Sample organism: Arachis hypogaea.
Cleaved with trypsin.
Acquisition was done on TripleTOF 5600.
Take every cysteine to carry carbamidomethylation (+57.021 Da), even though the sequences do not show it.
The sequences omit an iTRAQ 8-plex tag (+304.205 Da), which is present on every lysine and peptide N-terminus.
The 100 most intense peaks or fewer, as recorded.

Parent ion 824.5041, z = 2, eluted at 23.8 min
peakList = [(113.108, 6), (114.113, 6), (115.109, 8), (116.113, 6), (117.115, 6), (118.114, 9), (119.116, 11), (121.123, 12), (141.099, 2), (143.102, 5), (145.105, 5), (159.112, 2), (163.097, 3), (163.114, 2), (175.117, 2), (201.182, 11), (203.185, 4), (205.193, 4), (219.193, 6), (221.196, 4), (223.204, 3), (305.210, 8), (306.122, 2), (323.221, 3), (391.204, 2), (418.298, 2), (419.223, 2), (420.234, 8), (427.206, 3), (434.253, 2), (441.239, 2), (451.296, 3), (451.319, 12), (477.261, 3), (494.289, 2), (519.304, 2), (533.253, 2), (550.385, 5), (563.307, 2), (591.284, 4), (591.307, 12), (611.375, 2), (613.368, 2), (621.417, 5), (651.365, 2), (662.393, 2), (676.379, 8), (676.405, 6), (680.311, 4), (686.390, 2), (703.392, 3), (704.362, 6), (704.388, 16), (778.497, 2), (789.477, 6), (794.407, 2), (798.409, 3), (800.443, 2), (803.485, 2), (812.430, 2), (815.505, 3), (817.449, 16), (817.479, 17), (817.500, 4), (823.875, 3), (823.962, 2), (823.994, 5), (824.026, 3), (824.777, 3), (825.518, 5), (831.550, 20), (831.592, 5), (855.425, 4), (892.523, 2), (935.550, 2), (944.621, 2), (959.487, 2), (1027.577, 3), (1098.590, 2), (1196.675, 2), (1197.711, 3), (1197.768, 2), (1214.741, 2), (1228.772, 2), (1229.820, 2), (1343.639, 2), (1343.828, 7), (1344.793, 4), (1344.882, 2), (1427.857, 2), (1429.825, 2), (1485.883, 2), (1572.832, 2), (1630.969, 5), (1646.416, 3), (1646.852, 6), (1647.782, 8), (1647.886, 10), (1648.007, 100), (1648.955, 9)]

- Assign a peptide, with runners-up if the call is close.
  DGNLIPLAVK
Reliability: 99%

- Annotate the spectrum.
  y(1) 451.319
y(2) 550.385
y(3) 621.417
y(5) 831.550
y(9) 1228.772
b(1) 420.234
b(2) 477.261
b(3) 591.307
b(4) 704.388
b(5) 817.479
b(9) 1197.711
b(4)-H2O 686.390
b(5)-NH3 800.443
a(3) 563.307
a(5) 789.477
precursor-H2O^2+ 815.505
whole tag 305.210
reporter ion 113.108
reporter ion 114.113
reporter ion 115.109
reporter ion 116.113
reporter ion 117.115
reporter ion 118.114
reporter ion 119.116
reporter ion 121.123

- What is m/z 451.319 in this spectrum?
  At m/z 451.319 the ion is y(1), which denotes the last residue (K), charge 1+.

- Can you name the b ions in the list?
  b1, b2, b3, b4, b5 and b9.

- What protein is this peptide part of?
  Protein groES (Ahy_A02g007804, A0A445EDG5), residues 52 to 61.